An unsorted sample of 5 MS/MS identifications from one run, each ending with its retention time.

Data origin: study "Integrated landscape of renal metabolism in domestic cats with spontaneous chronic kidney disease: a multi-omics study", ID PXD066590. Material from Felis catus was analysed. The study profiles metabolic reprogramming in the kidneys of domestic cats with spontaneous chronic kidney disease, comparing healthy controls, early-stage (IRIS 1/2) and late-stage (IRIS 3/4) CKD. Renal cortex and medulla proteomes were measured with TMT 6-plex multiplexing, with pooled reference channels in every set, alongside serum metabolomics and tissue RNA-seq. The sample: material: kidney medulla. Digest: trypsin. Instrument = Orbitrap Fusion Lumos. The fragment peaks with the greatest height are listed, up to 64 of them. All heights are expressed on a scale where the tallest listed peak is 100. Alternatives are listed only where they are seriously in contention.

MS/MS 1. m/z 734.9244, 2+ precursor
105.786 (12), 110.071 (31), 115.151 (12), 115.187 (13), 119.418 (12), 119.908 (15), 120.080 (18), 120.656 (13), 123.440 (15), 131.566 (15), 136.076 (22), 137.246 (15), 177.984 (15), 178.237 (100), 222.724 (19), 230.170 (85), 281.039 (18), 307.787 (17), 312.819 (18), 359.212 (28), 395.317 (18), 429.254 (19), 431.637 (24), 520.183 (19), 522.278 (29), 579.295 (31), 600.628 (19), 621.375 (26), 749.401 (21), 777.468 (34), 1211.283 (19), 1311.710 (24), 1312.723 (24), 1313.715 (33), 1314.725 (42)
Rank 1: (tmt)-EYGIGVGSTK(tmt)
Confidence: confident, 99%
Peak labels: y4 (621.375), y6 (777.468), b1 (359.212), b2 (522.278), b3 (579.295), b5 (749.401), imm Y (136.076), whole tag (230.170)
RT (min): 51.7

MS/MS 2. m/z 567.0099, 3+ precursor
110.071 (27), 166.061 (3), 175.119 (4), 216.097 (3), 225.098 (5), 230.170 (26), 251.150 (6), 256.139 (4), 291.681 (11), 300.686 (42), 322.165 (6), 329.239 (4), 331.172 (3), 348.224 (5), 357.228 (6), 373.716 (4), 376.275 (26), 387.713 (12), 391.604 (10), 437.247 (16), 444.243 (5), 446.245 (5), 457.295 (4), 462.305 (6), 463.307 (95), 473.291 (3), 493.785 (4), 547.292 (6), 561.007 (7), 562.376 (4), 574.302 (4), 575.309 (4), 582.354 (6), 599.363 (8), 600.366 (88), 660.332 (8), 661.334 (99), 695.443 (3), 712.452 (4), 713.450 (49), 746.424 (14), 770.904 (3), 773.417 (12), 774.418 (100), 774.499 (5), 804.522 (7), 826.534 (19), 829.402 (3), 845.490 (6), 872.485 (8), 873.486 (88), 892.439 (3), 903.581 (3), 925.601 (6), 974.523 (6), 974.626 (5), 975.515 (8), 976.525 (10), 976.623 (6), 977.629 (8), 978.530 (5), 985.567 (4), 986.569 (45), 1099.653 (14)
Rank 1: (tmt)-ESTNIVIIHSK(tmt)
Confidence: confident, 98%
Peak labels: y1 (376.275), y2 (463.307), y3 (600.366), y3++ (300.686), y4 (713.450), y4++ (357.228), y5 (826.534), y6 (925.601), b2 (446.245), b3 (547.292), b4 (661.334), b5 (774.418), b6 (873.486), b7 (986.569), b8 (1099.653), y3-H2O (582.354), y3-H2O++ (291.681), y4-H2O (695.443), y4-H2O++ (348.224), a5 (746.424), a6 (845.490), precursor-H2O+++ (561.007), int(TN) (216.097), int(HS) (225.098), int(IH) (251.150), imm H (110.071), whole tag (230.170)
RT (min): 45.0

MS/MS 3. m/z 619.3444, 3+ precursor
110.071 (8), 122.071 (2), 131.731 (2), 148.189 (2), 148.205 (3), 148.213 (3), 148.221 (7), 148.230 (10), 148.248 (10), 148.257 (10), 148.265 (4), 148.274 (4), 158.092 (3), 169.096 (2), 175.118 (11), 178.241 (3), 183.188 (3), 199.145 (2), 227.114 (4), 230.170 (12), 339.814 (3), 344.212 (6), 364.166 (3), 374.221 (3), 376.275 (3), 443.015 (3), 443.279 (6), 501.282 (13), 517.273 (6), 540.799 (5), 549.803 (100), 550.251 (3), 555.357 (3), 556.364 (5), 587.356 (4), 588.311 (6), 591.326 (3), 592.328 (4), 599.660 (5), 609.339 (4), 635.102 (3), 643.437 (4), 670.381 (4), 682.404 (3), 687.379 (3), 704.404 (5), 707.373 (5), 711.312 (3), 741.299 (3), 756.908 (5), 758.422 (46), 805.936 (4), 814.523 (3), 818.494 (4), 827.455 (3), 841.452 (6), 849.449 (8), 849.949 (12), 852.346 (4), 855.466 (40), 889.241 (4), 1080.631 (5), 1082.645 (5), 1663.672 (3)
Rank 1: (tmt)-NVLSDSRPAVAPSSAR
Confidence: confident, 99%
Peak labels: y1 (175.118), y5 (517.273), y6 (588.311), y7 (687.379), y9 (855.466), y14++ (707.373), y15++ (756.908), b1 (344.212), b2 (443.279), b3 (556.364), b5 (758.422), b7++ (501.282), b8++ (549.803), b11++ (670.381), b14++ (805.936), b15++ (841.452), y1-NH3 (158.092), b8-H2O++ (540.799), int(PA) (169.096), whole tag (230.170)
RT (min): 27.6

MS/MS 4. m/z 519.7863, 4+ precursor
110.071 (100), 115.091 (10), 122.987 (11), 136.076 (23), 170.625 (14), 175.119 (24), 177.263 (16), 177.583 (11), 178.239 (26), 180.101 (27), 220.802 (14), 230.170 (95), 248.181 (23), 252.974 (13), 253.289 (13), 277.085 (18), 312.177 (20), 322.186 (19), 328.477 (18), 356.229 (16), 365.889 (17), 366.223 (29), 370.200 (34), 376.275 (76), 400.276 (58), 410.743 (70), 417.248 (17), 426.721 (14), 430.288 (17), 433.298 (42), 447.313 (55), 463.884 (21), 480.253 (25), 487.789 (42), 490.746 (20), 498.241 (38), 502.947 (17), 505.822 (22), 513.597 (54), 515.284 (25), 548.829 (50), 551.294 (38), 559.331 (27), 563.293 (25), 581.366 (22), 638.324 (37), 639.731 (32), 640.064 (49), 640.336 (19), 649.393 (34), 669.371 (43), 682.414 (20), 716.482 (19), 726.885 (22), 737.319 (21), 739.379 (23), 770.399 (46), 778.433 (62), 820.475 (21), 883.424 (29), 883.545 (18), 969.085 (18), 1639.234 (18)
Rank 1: (tmt)-VAHSDK(tmt)PGSTSAASFR
Confidence: confident, 99%
Peak labels: y1 (175.119), y2 (322.186), y4 (480.253), y5 (551.294), y6 (638.324), y9 (883.424), y10++ (490.746), y12++ (726.885), y13++ (770.399), b2 (400.276), b5++ (370.200), b6++ (548.829), b6+++ (366.223), precursor-H2O++++ (515.284), imm H (110.071), whole tag (230.170)
RT (min): 22.7

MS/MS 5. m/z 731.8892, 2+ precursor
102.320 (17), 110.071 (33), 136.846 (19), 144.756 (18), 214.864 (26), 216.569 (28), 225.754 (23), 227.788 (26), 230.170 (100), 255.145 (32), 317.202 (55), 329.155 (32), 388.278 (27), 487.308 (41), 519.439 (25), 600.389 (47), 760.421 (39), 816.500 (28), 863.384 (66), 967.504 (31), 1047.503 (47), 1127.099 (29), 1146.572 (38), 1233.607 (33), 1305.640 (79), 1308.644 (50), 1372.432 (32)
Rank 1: (tmt)-SVALC(cam)VTAC(cam)PR
Confidence: confident, 99%
Peak labels: y7 (863.384), y9 (1047.503), y10 (1146.572), b1 (317.202), b3 (487.308), b4 (600.389), b5 (760.421), y2-NH3 (255.145), a2 (388.278), whole tag (230.170)
RT (min): 53.8